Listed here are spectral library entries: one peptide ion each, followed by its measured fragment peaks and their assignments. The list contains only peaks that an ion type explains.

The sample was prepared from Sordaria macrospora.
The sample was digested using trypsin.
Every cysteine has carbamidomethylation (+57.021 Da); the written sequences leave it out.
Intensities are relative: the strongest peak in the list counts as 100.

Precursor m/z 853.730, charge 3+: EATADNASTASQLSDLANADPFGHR
183.077 6 b(2)-H2O
186.088 3 internal NA
201.087 7 b(2)
216.098 4 internal SQ
230.077 2 internal DN
284.124 17 b(3)-H2O
287.134 1 internal ASQ
288.118 7 internal TAD
301.115 5 internal ADN
302.134 5 b(3)
312.178 2 y(2)
316.150 2 internal LSD
329.183 2 internal SQL
355.162 7 b(4)-H2O
369.199 6 y(3)
372.151 2 internal ADNA
402.162 2 internal TADN
470.186 6 b(5)-H2O
488.199 2 b(5)
516.265 3 y(4)
584.230 2 b(6)-H2O
585.216 3 b(6)-NH3
596.300 2 y(5)-NH3
613.321 100 y(5)
655.267 13 b(7)-H2O
673.279 3 b(7)
728.349 16 y(6)
762.369 2 y(14)-NH3^2
799.382 12 y(7)
843.352 1 b(9)-H2O
896.390 3 y(8)-NH3
900.446 3 y(17)^2
913.426 31 y(8)
943.958 4 y(18)^2
967.434 1 y(9)-NH3
984.462 37 y(9)
1085.496 3 y(21)-NH3^2
1093.999 2 y(21)^2
1097.546 19 y(10)
1212.577 16 y(11)
1282.581 3 y(12)-NH3
1299.609 37 y(12)
1395.658 1 y(13)-NH3
1412.691 15 y(13)
1523.707 2 y(14)-NH3
1610.759 2 y(15)-NH3
1627.786 8 y(15)
1698.819 8 y(16)
1869.860 6 y(18)-NH3
1957.926 12 y(19)
2071.985 12 y(20)
2240.991 2 y(22)-NH3
How sure: confident

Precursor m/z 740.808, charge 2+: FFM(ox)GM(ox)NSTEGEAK
120.078 100 imm. F
129.102 34 y(1)-H2O
130.086 7 y(1)-NH3
147.112 24 y(1)
205.064 6 internal M(ox)G
218.149 44 y(2)
267.149 100 a(2)
295.110 6 internal FM(ox)
295.143 36 b(2)
329.181 5 y(3)-H2O
352.096 6 internal M(ox)GM(ox)
378.179 16 b(3)-CH4SO
404.213 42 y(4)
442.179 16 b(3)
533.256 20 y(5)
561.737 7 y(11)-CH4SO^2
593.741 5 y(11)^2
634.301 24 y(6)
721.328 33 y(7)
835.376 46 y(8)
982.408 11 y(9)
1039.433 86 y(10)
1122.473 45 y(11)-CH4SO
How sure: confident

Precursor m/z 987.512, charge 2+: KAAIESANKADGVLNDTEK
147.111 10 y(1)
183.113 2 b(2)-NH3
200.139 2 b(2)
253.167 3 b(3)-H2O
256.164 2 internal AAI
258.146 8 y(2)-H2O
271.178 9 b(3)
276.156 9 y(2)
356.266 13 a(4)
377.203 44 y(3)
384.260 29 b(4)
401.206 3 internal AIES
474.224 3 y(4)-H2O
485.311 6 a(5)
492.231 21 y(4)
495.292 3 b(5)-H2O
513.302 28 b(5)
589.251 3 y(5)-NH3
600.337 10 b(6)
606.274 36 y(5)
628.332 2 b(13)^2
653.365 4 b(7)-H2O
671.376 19 b(7)
701.344 3 y(6)-H2O
702.331 2 y(6)-NH3
719.359 41 y(6)
731.366 2 y(14)^2
768.391 5 b(8)-NH3
785.412 13 b(8)
799.417 11 b(16)^2
818.423 4 y(7)
849.934 4 b(17)^2
852.427 13 y(16)^2
857.444 4 y(8)-H2O
858.413 3 y(8)-NH3
875.447 100 y(8)
879.436 2 y(17)-NH3^2
887.944 28 y(17)^2
896.478 3 b(9)-NH3
905.941 4 b(18)-NH3^2
913.510 31 b(9)
914.466 24 b(18)^2
923.467 29 y(18)^2
966.538 8 b(10)-H2O
967.528 4 b(10)-NH3
978.506 56 precursor-H2O^2
984.554 20 b(10)
990.471 38 y(9)
1043.503 3 y(10)-H2O
1061.513 63 y(10)
1081.563 4 b(11)-H2O
1082.539 3 b(11)-NH3
1099.571 80 b(11)
1156.602 5 b(12)
1189.598 29 y(11)
1227.660 4 a(13)
1237.666 3 b(13)-H2O
1255.667 36 b(13)
1285.636 5 y(12)-H2O
1303.646 46 y(12)
1368.744 32 b(14)
1374.675 27 y(13)
1443.721 4 y(14)-H2O
1444.672 4 y(14)-NH3
1461.725 62 y(14)
1482.788 11 b(15)
1572.751 17 y(15)-H2O
1573.722 7 y(15)-NH3
1590.755 53 y(15)
1597.815 43 b(16)
1703.830 11 y(16)
How sure: confident